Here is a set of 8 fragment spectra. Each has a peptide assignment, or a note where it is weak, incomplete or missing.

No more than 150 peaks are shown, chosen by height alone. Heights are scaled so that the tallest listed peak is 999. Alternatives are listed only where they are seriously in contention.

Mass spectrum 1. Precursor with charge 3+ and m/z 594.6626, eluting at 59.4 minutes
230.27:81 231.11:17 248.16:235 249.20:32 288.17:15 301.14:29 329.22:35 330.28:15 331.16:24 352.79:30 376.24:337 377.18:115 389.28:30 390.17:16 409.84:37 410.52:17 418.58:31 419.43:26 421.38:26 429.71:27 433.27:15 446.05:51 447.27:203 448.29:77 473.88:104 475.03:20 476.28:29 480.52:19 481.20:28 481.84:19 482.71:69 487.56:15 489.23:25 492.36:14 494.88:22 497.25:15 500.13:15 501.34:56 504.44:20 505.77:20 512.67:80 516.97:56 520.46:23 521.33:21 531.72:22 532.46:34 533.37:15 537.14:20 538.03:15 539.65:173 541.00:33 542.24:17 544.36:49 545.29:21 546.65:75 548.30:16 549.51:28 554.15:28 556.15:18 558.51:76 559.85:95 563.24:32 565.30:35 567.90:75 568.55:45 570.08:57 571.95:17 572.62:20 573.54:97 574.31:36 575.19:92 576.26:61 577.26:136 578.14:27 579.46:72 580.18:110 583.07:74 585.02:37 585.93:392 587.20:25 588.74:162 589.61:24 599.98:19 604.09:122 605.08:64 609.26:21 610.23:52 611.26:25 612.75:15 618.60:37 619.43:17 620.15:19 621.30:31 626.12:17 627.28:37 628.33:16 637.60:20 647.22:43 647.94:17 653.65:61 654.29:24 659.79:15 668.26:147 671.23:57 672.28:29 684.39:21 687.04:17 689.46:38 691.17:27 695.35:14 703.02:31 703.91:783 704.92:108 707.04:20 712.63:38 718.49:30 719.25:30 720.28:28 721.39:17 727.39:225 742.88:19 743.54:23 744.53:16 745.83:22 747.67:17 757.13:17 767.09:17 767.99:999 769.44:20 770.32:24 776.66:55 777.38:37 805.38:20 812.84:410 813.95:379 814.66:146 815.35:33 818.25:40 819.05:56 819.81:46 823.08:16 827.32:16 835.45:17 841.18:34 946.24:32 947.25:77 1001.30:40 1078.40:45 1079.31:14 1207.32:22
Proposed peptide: [TMT6plex]-EQLAFQ[Deamidated]MEQAK[TMT6plex] (confidence 25%); else [TMT6plex]-EQLAFQMEQAK[TMT6plex] via the M+1 peak (confidence 20%); else [TMT6plex]-EQLAFQMEQ[Deamidated]AK[TMT6plex] (confidence 5%); else [TMT6plex]-EQ[Deamidated]LAFQMEQAK[TMT6plex] (confidence 5%)
Deamidation and a 13C precursor both add about 1 Da.
Measured neutral mass: 1780.966 Da
Annotated peaks, assuming the first: a1 at 331.16, y1 at 376.24, y1 M+1 at 377.18, y2 at 447.27, y2 M+1 at 448.29, y6-H2O^2 or b6^2 at 473.88, b7^2 at 539.65, y3 at 575.19, precursor-H2O^3 at 588.74, b8^2 at 604.09, b9^2 at 668.26, b4 at 671.23, b4 M+1 at 672.28, b10^2 at 703.91, b7 at 1078.40, b7 M+1 at 1079.31

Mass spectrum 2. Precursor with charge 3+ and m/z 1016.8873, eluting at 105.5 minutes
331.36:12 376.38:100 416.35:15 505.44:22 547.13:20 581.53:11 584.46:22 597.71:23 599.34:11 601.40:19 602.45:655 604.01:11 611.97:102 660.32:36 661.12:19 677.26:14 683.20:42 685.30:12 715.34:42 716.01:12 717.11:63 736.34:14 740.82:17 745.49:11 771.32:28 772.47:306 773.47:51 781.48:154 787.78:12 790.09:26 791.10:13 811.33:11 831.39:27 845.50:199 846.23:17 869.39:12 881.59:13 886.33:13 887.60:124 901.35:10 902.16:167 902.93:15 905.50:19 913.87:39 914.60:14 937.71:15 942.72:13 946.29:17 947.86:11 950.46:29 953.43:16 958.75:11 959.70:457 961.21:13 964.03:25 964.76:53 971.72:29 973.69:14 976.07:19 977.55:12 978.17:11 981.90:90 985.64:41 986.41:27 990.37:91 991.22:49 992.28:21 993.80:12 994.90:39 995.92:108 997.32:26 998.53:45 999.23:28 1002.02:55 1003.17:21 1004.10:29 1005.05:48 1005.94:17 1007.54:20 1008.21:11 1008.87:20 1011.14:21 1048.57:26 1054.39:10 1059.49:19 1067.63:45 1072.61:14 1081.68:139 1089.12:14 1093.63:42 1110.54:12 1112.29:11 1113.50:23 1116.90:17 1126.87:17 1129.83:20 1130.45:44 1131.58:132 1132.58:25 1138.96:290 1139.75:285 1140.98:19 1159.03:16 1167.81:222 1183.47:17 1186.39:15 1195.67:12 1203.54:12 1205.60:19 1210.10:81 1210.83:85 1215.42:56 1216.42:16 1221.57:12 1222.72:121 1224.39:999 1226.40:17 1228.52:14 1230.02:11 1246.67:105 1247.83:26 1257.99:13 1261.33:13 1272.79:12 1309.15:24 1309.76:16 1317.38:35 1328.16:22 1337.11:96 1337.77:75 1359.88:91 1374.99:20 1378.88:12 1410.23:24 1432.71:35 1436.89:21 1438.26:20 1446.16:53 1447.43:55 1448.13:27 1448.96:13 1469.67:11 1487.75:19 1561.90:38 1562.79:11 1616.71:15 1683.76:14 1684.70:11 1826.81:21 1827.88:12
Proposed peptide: [TMT6plex]-TTPRPVIVEPLEQLDDEDGLPEK[TMT6plex] (confidence 99%)
Molecular formula: C129[13C]8H224N30[15N]2O45; Monoisotopic mass: 3047.6432 Da; Measured neutral mass: 3047.640 Da; Residues whose order the peaks leave open: T1-V8, P10-L11, D16-E17
Annotated peaks: y1 at 376.38, y2 at 505.44, y3-H2O at 584.46, y3 at 602.45, b9^2 at 611.97, y4 at 715.34, b11^2 at 717.11, y5 at 772.47, y5 M+1 at 773.47, b12^2 at 781.48, b13^2 at 845.50, y6 at 887.60, b14^2 at 902.16, b15^2 at 959.70, y7-H2O at 998.53, precursor-H2O^3 at 1011.14, b17^2 at 1081.68, b8 at 1093.63, y8 at 1131.58, y8 M+1 at 1132.58, b18^2 at 1138.96, b19^2 at 1167.81, b9 at 1222.72, b20^2 at 1224.39, y9 at 1246.67, y9 M+1 at 1247.83, b22^2 at 1337.11, y10 or y22^2 at 1359.88, b12 at 1561.90, b12 M+1 at 1562.79, y14 at 1826.81, y14 M+1 at 1827.88

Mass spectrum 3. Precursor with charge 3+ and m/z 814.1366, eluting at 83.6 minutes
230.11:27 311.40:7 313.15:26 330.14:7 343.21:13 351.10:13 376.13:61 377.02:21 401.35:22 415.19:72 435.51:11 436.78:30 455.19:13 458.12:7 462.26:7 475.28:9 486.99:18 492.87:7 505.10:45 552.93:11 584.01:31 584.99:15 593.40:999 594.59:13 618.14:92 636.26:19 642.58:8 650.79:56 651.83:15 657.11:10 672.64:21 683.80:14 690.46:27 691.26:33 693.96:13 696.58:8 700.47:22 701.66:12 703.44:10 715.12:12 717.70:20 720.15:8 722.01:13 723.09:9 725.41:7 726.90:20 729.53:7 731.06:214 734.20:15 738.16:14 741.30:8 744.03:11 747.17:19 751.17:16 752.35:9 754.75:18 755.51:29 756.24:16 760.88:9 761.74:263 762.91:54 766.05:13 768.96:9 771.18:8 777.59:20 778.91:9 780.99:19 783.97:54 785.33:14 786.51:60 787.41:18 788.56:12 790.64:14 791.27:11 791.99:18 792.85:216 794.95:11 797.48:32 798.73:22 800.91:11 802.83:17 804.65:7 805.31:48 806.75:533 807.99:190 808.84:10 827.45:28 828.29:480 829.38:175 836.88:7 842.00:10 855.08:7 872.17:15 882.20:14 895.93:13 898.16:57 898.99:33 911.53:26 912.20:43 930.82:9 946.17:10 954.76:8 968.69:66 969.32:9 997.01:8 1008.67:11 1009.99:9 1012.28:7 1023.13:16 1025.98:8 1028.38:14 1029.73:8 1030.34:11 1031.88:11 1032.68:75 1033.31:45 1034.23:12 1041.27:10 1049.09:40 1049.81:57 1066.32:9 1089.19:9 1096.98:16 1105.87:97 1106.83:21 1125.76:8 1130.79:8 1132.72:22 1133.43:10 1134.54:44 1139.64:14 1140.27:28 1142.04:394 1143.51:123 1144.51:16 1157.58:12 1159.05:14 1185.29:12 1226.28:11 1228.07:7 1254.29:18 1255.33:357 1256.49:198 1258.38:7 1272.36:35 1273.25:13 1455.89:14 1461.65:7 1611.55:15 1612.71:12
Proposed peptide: [TMT6plex]-LK[TMT6plex]EC[Trioxidation]C[Carbamidomethyl]DK[TMT6plex]PLLEK[TMT6plex] (confidence 85%)
Molecular formula: C95[13C]16H190N20[15N]4O31S2; Monoisotopic mass: 2439.3888 Da; Measured neutral mass: 2439.388 Da; Residues whose order the peaks leave open: L1-K2, E3-C5, P8-L9
Annotated peaks: y1 at 376.13, y1 M+1 at 377.02, y2 at 505.10, y6^2 at 593.40, y3 at 618.14, y7^2 at 650.79, b2 at 700.47, b2 M+1 at 701.66, y8^2 or y4 at 731.06, b7^2 or y9^2 at 806.75, y5 at 828.29, b5 at 1140.27, b6 at 1255.33, b6 M+1 at 1256.49

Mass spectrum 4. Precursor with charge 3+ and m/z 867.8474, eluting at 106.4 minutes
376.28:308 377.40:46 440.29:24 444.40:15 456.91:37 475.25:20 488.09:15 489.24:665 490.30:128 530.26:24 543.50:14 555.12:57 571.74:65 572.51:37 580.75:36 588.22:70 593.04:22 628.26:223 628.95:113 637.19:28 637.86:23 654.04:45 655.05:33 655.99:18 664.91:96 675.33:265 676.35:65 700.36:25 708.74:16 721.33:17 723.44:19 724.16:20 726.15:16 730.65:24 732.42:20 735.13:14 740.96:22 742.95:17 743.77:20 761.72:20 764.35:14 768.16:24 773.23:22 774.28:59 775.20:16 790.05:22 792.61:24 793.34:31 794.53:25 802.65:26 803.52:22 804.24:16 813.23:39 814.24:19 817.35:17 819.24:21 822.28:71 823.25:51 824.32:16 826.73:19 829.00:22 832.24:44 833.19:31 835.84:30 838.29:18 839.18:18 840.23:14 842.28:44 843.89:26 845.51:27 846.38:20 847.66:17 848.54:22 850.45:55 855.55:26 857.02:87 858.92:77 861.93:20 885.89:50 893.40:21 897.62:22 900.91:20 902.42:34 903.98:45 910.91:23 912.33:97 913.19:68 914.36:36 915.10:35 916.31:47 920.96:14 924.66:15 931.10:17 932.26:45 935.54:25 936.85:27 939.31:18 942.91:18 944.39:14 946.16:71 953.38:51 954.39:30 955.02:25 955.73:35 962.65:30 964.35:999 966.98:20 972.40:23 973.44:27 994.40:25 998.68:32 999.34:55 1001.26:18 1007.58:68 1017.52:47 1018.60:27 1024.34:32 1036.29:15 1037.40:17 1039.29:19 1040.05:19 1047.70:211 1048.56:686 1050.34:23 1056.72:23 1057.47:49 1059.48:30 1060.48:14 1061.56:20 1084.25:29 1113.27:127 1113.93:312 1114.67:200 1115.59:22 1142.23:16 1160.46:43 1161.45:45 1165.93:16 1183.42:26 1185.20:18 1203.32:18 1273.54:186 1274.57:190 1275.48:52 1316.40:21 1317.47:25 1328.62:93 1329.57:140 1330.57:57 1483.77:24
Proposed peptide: [TMT6plex]-LN[Deamidated]GQGLVFTLPLTDQVSVIK[TMT6plex] (confidence 95%)
Molecular formula: C114[13C]8H203N25[15N]2O34; Monoisotopic mass: 2600.5195 Da; Measured neutral mass: 2600.520 Da; Residues whose order the peaks leave open: L1-L6, P11-L12
Annotated peaks: y1 at 376.28, y1 M+1 at 377.40, y2 at 489.24, y2 M+1 at 490.30, y3 at 588.22, b10-H2O^2 at 628.26, y10^2 at 664.91, y4 at 675.33, y4 M+1 at 676.35, y5 at 774.28, y5 M+1 at 775.20, b6 at 813.23, b6 M+1 at 814.24, y6 at 902.42, b7 at 912.33, b7 M+1 at 913.19, b16^2 at 964.35, y7 at 1017.52, y7 M+1 at 1018.60, b18-H2O^2 or b18-NH3^2 at 1048.56, b8 at 1059.48, b8 M+1 at 1060.48, b19^2 at 1113.93, b9 at 1160.46, b10 at 1273.54, y10 at 1328.62, b12 at 1483.77

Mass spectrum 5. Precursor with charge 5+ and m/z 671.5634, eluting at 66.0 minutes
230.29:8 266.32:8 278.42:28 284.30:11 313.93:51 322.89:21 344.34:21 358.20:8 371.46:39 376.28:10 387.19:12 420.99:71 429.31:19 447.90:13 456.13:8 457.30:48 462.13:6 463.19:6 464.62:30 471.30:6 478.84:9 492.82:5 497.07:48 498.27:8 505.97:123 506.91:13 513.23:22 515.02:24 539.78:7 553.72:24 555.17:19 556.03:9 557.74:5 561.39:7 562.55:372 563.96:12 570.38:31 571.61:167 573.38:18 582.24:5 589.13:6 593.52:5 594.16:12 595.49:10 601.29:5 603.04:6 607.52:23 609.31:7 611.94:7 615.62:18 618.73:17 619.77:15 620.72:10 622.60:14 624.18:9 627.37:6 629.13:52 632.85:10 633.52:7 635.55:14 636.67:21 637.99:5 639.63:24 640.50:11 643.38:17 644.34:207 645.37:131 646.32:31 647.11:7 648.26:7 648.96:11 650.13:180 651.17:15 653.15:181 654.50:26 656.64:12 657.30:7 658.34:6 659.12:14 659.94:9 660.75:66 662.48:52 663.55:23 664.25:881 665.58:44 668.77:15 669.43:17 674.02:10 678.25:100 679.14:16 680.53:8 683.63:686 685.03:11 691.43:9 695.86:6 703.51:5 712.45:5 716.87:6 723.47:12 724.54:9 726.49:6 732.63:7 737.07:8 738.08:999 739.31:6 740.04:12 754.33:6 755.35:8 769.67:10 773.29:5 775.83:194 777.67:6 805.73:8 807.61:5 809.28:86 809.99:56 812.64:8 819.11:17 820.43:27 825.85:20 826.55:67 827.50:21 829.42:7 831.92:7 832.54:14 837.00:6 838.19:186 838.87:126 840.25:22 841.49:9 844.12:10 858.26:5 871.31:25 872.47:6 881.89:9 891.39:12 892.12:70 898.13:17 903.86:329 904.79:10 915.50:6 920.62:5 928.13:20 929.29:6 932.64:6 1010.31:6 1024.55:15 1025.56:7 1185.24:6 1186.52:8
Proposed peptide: [TMT6plex]-QQSAPVSTLYPSTSNLLTNHQHEGRK[TMT6plex] via the M+2 peak (confidence 55%)
Measured neutral mass: 3352.781 Da (M+2 peak)
Annotated peaks: b9^2 or y3-H2O at 571.61, b4 at 644.34, b10^2 at 653.15, y16^3 at 683.63, y17^3 at 738.08, y18^3 at 775.83, y19^3 at 809.28, b14^2 or y12^2 at 838.87, y21^3 at 871.31, y22^3 at 903.86

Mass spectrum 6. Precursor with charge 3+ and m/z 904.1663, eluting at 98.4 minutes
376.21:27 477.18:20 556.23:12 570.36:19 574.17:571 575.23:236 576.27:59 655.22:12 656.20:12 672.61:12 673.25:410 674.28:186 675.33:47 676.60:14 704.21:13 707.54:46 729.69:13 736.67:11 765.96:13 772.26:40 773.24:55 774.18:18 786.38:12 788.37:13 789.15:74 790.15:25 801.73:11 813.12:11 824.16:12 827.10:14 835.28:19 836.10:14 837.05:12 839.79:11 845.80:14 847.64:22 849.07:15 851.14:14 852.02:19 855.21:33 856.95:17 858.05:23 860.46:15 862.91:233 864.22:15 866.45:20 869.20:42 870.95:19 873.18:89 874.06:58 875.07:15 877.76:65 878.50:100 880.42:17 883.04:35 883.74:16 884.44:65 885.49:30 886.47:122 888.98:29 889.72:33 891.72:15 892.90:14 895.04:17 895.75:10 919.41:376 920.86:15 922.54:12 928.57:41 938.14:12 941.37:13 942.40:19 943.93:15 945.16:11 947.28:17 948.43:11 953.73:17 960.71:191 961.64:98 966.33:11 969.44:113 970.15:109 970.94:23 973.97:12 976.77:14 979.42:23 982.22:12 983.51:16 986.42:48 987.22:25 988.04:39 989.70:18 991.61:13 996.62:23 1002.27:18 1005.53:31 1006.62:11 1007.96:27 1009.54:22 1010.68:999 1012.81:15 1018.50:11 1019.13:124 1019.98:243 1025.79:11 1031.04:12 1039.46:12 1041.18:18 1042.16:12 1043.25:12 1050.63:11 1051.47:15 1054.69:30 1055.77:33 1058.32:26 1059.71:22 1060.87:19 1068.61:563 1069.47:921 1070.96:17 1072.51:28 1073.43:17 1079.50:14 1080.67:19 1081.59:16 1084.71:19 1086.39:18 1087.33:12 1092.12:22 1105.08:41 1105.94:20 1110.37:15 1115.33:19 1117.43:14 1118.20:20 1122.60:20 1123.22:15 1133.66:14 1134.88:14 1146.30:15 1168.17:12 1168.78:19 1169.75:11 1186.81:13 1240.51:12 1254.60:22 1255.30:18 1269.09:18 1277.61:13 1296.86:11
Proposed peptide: [TMT6plex]-IAVDHNQMFQYFITVVPTK[TMT6plex] via the M+1 peak (confidence 90%); else [TMT6plex]-IAVDHN[Deamidated]QMFQYFITVVPTK[TMT6plex] (confidence 5%)
Deamidation and a 13C precursor both add about 1 Da.
Molecular formula: C121[13C]8H199N27[15N]2O32S; Monoisotopic mass: 2708.4766 Da; Measured neutral mass: 2709.477 Da (M+1 peak); Residues whose order the peaks leave open: I1-F12, P17-T18
Annotated peaks, assuming the first: y1 at 376.21, y3 at 574.17, y3 M+1 at 575.23, y4 at 673.25, y4 M+1 at 674.28, y5 at 772.26, b12^2 at 862.91, y6 at 873.18, y6 M+1 at 874.06, b13^2 at 919.41, b14-H2O^2 or b14-NH3^2 at 960.71, b14^2 or y7-NH3 at 969.44, y7 at 986.42, b15^2 at 1019.13, b16^2 at 1068.61

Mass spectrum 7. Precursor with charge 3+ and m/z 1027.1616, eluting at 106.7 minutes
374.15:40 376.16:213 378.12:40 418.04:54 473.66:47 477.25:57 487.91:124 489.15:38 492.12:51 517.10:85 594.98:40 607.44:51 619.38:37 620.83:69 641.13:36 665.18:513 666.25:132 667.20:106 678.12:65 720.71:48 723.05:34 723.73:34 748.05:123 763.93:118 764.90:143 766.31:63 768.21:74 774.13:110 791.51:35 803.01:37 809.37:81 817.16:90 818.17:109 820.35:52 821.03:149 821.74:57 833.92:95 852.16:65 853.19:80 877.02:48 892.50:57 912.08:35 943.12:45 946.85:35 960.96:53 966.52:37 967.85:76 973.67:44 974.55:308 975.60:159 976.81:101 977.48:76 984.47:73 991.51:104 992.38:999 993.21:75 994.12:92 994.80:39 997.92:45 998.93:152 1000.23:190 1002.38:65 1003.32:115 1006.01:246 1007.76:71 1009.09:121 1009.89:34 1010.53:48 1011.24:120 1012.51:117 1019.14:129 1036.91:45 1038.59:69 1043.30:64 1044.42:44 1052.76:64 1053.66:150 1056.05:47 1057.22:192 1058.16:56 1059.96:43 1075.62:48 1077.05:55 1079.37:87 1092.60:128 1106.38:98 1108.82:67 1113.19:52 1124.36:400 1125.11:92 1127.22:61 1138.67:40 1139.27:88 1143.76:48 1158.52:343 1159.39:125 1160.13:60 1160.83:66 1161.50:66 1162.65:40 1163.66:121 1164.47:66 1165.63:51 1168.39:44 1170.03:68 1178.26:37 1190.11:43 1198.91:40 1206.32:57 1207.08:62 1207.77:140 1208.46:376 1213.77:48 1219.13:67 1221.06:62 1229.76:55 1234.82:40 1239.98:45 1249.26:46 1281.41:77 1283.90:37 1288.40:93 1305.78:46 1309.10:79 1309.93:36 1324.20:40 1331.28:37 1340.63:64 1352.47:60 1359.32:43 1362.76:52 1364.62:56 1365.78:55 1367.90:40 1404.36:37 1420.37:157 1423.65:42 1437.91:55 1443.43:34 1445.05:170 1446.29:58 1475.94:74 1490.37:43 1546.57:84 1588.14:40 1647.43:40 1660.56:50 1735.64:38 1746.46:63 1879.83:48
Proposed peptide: [TMT6plex]-STVTFSC[Carbamidomethyl]DPGYTLSDDEPLVC[Carbamidomethyl]EK[TMT6plex] via the M+1 peak (confidence 99%)
Molecular formula: C127[13C]8H210N28[15N]2O47S2; Monoisotopic mass: 3077.4615 Da; Measured neutral mass: 3078.463 Da (M+1 peak); Residues whose order the peaks leave open: S1-V3, T4-C7, D8-Y11, T12-E17, P18-L19, C21-E22
Annotated peaks: y1 at 376.16, y6^2 at 487.91, b3 at 517.10, y3 at 665.18, y3 M+1 at 666.25, y12^2 at 818.17, b13-H2O^2 at 821.03, y6 at 974.55, y6 M+1 at 975.60, b7 at 1012.51, b18-H2O^2 at 1092.60, b19^2 at 1158.52, b20^2 at 1207.77

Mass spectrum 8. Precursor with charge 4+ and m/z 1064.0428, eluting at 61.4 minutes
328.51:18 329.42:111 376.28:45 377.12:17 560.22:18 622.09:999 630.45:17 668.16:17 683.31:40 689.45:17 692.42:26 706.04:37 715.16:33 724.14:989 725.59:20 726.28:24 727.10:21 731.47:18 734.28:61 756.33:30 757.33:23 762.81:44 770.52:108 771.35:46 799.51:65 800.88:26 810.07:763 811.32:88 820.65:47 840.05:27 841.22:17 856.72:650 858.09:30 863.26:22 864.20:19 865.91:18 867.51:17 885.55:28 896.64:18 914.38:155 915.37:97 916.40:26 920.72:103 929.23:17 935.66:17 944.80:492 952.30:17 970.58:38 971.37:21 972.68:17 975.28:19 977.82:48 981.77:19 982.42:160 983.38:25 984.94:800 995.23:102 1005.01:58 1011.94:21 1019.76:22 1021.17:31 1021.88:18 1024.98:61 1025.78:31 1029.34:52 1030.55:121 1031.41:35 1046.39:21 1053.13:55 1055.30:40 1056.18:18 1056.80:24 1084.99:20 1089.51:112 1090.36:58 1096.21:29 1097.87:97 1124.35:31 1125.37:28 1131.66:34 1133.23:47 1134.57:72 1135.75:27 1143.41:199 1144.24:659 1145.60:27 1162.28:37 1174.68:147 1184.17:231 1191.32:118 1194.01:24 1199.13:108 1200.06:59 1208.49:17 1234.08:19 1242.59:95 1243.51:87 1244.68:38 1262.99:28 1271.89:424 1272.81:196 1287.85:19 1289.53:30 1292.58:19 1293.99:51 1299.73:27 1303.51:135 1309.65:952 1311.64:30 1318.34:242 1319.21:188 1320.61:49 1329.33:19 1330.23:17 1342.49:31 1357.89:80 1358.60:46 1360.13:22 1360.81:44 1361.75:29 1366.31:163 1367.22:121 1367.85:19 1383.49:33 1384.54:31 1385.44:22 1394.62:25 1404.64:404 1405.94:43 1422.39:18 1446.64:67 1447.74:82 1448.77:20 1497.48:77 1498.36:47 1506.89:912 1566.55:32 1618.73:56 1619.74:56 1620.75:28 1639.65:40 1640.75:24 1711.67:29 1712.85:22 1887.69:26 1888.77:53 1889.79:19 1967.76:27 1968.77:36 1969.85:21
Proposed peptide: [TMT6plex]-VPQESK[TMT6plex]DPAEGN[Deamidated]GAQPEATPGDGDK[TMT6plex]PEETQEK[TMT6plex] (confidence 90%)
Molecular formula: C169[13C]16H294N42[15N]4O67; Monoisotopic mass: 4252.1431 Da; Measured neutral mass: 4252.142 Da; Residues whose order the peaks leave open: P2-E4, S5-D7, P8-E10, G11-N12, G13-A14, P16-E17, P20-D22, G23-D24, P26-E28, T29-E31
Annotated peaks: b1 at 329.42, y1 at 376.28, b7^2 at 622.09, b4 at 683.31, y8^2 at 724.14, y4 at 734.28, b5 or b10^2 at 770.52, y10^2 at 810.07, b12^2 at 856.72, b14^2 at 920.72, y13^2 at 944.80, b15^2 at 984.94, y14^2 at 995.23, y15^2 at 1030.55, y7 at 1089.51, y7 M+1 at 1090.36, b17^2 at 1097.87, b18^2 at 1133.23, y17^2 at 1143.41, b19-H2O^2 at 1174.68, y28^3 at 1191.32, b7 at 1242.59, b7 M+1 at 1243.51, y20^2 at 1271.89, b22^2 at 1318.34, y22^2 at 1357.89, b24^2 at 1404.64, y10 at 1618.73, y10 M+1 at 1619.74

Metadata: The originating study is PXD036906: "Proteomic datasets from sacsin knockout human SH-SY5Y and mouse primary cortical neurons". This one is from Mus musculus. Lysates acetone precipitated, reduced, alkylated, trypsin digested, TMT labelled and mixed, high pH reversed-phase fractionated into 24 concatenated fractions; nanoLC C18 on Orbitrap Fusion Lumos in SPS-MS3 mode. Digested with trypsin. Fragmentation = CID. The fragment scans are low resolution (about ±0.5 m/z).